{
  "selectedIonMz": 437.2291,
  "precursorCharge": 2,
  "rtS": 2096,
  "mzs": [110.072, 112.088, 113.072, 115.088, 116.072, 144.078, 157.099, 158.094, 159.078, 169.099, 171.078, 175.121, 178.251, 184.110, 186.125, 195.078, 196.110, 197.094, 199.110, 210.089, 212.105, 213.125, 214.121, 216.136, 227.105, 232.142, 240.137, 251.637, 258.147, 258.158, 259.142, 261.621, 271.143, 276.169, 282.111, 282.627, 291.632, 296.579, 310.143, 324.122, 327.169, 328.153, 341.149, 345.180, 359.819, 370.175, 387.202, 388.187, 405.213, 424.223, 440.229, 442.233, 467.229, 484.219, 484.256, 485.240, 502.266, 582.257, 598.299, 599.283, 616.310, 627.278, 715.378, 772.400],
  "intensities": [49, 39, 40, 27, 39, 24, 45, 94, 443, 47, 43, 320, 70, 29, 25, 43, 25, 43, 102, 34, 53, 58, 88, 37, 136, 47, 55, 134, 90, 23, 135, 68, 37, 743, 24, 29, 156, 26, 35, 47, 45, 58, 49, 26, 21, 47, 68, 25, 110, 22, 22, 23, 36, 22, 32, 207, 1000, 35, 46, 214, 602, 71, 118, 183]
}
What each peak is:
y1 +R	175.12
y2 +T	276.17
y3 +E	405.21
y4 +P	502.27
y4 2+	251.64
y5 +N	616.31
y6 +V	715.38
y7 +G	772.40
b2 +TG	159.08
b3 +V	258.15
y1-NH3	158.09
y2-H2O	258.16
y2-NH3	259.14
y3-H2O	387.20
y3-NH3	388.19
y4-H2O	484.26
y4-NH3	485.24
y5-H2O	598.30
y5-NH3	599.28
b3-H2O	240.14
int(GV)	157.10
int(NP-CO)	184.11
int(VN-CO)	186.13
int(PE-CO)	199.11
int(NP)	212.11
int(VN)	214.12
int(PE)	227.11
int(GVN)	271.14
int(PET-H2O)	310.14
int(PET)	328.15
int(NPE)	341.15
imm. R-NH3	112.09
Candidate: TGVNPETR (99%)
Modified residues: none; Calculated mass: 872.4352 Da; Mass error: +9.7 ppm; Intensity explained: 80%; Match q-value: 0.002; Protein's organism: Desulfitobacterium hafniense; Precursor neutral mass: 872.444 Da; Order taken from the database: none

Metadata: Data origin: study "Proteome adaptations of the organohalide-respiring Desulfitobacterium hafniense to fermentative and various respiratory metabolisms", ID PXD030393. Biological source: Desulfitobacterium hafniense DCB-2. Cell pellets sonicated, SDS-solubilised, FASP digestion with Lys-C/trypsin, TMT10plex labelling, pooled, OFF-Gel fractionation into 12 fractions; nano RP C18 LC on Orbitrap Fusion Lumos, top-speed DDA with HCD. Conditions of this sample: strain: DCB-2; material: cells; extract: OFF-Gel peptide fraction; fraction: 05. For digestion, trypsin was used. Spectra from Orbitrap Fusion Lumos, fragmentation method HCD.